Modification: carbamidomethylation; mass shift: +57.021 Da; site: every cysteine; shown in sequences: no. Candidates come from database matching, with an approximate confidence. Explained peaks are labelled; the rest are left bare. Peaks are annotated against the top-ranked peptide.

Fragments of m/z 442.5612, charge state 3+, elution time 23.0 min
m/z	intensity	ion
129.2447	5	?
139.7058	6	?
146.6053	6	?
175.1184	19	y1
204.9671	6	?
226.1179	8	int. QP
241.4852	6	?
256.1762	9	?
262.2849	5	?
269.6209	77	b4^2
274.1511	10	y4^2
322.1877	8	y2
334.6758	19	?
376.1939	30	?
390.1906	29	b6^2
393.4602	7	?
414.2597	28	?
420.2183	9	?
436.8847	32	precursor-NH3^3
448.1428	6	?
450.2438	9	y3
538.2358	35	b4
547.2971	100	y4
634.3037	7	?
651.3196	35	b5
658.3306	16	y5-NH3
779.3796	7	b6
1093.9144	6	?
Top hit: HREDIQPQFR, near certain
Precursor mass error: -1.4 ppm; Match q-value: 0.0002; Protein: Thaumarchaeal output domain-containing protein (NVIE_018120, A0A060HRD0); Position in protein: 19-28; Organism: Nitrososphaera viennensis; Precursor neutral mass: 1324.662 Da

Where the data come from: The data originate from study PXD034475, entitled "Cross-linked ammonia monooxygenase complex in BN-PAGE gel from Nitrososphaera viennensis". Organism(s): Nitrososphaera viennensis EN76. The sample: strain: EN76; material: membrane protein complex (ammonia monooxygenase band); treatment: DSSO cross-linking; medium: freshwater medium with ammonium chloride and pyruvate, continuous culture; extract: DDM membrane extract, BN-PAGE band 7. Protease used: trypsin. Acquisition details: instrument Q Exactive HF, fragmentation HCD.